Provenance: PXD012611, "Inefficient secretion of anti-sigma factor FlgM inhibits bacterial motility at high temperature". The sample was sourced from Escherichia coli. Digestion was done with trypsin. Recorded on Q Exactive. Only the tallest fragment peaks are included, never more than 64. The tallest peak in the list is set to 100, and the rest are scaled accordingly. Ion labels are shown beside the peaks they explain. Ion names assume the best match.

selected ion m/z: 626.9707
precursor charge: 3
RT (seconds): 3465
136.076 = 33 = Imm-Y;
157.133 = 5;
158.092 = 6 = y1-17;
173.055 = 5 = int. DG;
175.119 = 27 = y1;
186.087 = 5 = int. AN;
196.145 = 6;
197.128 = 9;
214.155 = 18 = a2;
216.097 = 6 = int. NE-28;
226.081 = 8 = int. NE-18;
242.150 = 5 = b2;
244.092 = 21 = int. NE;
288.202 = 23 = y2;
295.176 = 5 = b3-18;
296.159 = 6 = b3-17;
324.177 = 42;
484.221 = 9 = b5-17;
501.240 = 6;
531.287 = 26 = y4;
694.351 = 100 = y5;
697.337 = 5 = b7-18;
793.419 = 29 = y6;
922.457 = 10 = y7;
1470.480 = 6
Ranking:
1. QIAMGVDGANEVYNEIR - confident
Modifications: none
Precursor mass error: -2.1 ppm
Explained intensity: 83%
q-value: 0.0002
From protein: Outer membrane lipoprotein DolP (dolP, P64598)
Position in protein: 96-112
Neutral mass: 1877.890 Da